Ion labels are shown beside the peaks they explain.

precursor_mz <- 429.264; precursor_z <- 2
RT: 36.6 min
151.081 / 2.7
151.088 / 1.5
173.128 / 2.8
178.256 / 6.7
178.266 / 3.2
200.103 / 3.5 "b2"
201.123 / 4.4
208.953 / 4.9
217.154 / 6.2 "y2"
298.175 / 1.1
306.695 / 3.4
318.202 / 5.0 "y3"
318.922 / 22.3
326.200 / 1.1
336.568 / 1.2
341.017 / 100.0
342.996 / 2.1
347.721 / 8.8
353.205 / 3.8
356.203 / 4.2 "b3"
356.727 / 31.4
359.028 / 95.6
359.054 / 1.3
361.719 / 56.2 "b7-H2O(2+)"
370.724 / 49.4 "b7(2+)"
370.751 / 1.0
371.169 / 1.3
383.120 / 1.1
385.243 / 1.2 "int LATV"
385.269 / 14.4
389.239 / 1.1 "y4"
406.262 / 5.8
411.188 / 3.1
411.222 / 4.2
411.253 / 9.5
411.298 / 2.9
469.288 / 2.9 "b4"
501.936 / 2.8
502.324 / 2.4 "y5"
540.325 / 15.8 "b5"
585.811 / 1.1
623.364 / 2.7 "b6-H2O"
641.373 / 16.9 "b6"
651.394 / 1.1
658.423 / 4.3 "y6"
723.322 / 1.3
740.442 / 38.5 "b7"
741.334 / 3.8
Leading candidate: AQRLATVV (99%)
PTMs: none
Molecular formula: C37H68N12O11
Calculated mass: 856.5131 Da
Bond coverage: 6 of 7
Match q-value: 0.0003
Source protein: Pre-mRNA-splicing factor SYF1 (XAB2, Q9HCS7)
Location: 197-204

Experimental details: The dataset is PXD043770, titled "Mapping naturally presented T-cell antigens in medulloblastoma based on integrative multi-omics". Biological source: Homo sapiens. Experimental condition: material: brain tumor tissue; clinical group: medulloblastoma; extract: HLA class I immunoprecipitation (W6/32). Protease: none. Which instrument and fragmentation? Orbitrap Fusion Lumos and CID.